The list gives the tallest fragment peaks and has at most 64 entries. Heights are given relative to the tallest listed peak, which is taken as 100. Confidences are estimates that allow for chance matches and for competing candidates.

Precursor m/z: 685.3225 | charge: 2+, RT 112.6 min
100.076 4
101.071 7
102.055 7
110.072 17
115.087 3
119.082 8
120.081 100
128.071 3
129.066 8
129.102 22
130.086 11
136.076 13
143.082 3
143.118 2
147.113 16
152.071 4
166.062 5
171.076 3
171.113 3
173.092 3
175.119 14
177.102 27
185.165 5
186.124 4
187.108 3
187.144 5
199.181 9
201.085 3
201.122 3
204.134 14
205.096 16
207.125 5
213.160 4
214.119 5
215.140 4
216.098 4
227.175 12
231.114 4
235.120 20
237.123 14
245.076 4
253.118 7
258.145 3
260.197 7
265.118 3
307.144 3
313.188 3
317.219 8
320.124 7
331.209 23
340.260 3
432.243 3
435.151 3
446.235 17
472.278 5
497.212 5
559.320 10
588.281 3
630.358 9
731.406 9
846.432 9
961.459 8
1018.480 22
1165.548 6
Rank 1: GFFGDDTALN[Deamidated]GVR, probability 99%
Molecular formula: C60H88N16O21
Bond coverage: 10 of 12
Source protein: Vitelline membrane outer layer protein 1 homolog (LOC115492732, A0A674HPD5)
Observed mass: 1368.630 Da
Interpreted peaks:
100.076 4 n/a
101.071 7 n/a
102.055 7 n/a
110.072 17 n/a
115.087 3 n/a
119.082 8 n/a
120.081 100 imm(F)
128.071 3 n/a
129.066 8 n/a
129.102 22 n/a
130.086 11 n/a
136.076 13 n/a
143.082 3 n/a
143.118 2 n/a
147.113 16 n/a
152.071 4 n/a
166.062 5 n/a
171.076 3 n/a
171.113 3 n/a
173.092 3 int. TA
175.119 14 y1
177.102 27 a2
185.165 5 n/a
186.124 4 n/a
187.108 3 n/a
187.144 5 n/a
199.181 9 n/a
201.085 3 n/a
201.122 3 n/a
204.134 14 n/a
205.096 16 b2
207.125 5 n/a
213.160 4 n/a
214.119 5 n/a
215.140 4 n/a
216.098 4 n/a
227.175 12 n/a
231.114 4 n/a
235.120 20 n/a
237.123 14 n/a
245.076 4 n/a
253.118 7 n/a
258.145 3 n/a
260.197 7 n/a
265.118 3 n/a
307.144 3 n/a
313.188 3 n/a
317.219 8 n/a
320.124 7 int. FGD
331.209 23 y3
340.260 3 n/a
432.243 3 n/a
435.151 3 int. FGDD
446.235 17 y4
472.278 5 n/a
497.212 5 n/a
559.320 10 y5
588.281 3 n/a
630.358 9 y6
731.406 9 y7
846.432 9 y8
961.459 8 y9
1018.480 22 y10
1165.548 6 y11

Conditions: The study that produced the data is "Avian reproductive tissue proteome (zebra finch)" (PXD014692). Sample from Taeniopygia guttata. Sample conditions: run type: fraction series; extract: RIPA buffer protein extract, SDS-PAGE in-gel tryptic digest. The protein sample was treated with trypsin for digestion. These are HCD spectra acquired on Q Exactive.